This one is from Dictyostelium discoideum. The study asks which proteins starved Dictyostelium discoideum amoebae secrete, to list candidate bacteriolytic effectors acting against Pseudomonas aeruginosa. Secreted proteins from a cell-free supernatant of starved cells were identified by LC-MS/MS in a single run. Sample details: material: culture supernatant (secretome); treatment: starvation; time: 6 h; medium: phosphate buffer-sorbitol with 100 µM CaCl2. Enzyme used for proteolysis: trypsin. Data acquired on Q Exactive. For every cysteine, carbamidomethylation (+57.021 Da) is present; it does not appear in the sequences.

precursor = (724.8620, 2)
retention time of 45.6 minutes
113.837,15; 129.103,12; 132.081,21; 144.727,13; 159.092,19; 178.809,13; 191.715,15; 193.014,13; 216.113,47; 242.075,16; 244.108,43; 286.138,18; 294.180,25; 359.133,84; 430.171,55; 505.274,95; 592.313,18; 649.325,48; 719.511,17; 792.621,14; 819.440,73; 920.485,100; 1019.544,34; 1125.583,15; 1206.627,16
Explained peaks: {"y2 +FK": 294.180, "y4 +PN": 505.274, "y5 +S": 592.313, "y6 +G": 649.325, "y8 +GL": 819.440, "y9 +T": 920.485, "y10 +V": 1019.544, "b2 +GW": 244.108, "b3 +D": 359.133, "b4 +A": 430.171, "y1-18": 129.103, "a2": 216.113, "DAV internal": 286.138, "Imm-W": 159.092}
Best candidate: GWDAVTGLGSPNFK [firm]
Mods: none
Molecular formula: C66H97N17O20
Calculated monoisotopic mass: 1447.7096 Da
Precursor error: -0.1 ppm
Explained intensity: 80%
Bonds covered: 9 of 13
From protein: Peptidase S53 domain-containing protein (DDB_G0290333, Q54G77)
Protein positions: 575-588
Measured neutral mass: 1447.709 Da